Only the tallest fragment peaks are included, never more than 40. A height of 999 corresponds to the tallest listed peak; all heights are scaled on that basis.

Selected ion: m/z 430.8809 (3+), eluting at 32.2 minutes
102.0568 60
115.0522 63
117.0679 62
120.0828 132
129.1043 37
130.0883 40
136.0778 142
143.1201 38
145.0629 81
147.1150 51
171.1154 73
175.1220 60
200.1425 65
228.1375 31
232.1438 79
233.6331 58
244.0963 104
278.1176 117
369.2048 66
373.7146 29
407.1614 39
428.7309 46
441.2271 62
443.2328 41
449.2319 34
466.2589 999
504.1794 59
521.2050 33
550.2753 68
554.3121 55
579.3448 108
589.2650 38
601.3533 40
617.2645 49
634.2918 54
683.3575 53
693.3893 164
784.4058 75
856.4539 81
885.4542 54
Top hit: SGGGFTTEIHER
How sure: confident
Precursor neutral mass: 1289.621 Da
Order not shown by the fragments: S1-G2, G3-F5, H10-E11
Fragment annotation: 175.1220 y1, 441.2271 y3, 554.3121 y4, 683.3575 y5, 784.4058 y6, 885.4542 y7, 443.2328 y7^2, 145.0629 b2, 117.0679 a2, 102.0568 immonium E, 120.0828 immonium F

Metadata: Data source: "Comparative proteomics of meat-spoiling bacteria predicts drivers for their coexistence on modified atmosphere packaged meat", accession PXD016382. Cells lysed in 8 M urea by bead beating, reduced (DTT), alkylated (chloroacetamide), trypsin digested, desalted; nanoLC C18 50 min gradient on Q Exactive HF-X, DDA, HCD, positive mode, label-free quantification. The proteins had been digested by trypsin. Spectra were acquired by HCD fragmentation; the instrument was Q Exactive HF-X.